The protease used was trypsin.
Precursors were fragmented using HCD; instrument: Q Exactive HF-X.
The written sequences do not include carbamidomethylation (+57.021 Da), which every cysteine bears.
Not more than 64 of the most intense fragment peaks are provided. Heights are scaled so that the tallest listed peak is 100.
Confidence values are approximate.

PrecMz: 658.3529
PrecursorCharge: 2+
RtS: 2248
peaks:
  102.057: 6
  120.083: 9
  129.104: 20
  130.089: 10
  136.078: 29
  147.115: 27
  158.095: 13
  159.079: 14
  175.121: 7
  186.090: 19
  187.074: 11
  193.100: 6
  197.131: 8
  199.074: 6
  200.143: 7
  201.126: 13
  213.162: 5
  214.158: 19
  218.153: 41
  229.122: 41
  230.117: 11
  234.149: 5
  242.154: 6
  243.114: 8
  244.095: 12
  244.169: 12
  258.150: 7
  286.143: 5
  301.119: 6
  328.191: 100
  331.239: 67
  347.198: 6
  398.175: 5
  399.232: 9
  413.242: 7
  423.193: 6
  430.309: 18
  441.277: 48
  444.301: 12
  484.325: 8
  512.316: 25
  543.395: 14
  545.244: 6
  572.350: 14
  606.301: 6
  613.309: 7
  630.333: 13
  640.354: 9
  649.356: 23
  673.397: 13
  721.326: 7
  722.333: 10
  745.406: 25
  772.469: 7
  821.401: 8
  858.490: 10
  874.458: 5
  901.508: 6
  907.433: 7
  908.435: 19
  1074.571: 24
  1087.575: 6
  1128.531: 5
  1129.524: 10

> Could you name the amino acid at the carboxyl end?
Lysine, K.

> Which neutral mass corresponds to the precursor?
Using (m/z − 1.00728) × 2, the mass is 1314.691 Da.

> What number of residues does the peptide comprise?
It has 12 residues.

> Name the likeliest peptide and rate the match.
LN[Deamidated]GEEVTPTINK - 98%

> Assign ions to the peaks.
mz,ion
328.191,y6-H2O++
229.122,b2
147.115,y1
649.356,prec-H2O++
129.104,y1-H2O
572.350,y5
673.397,y6
201.126,a2
130.089,y1-NH3
399.232,VTPT internal
413.242,TPTI internal
258.150,a3
772.469,y7
1087.575,y10
901.508,y8
102.057,Imm-E
286.143,b3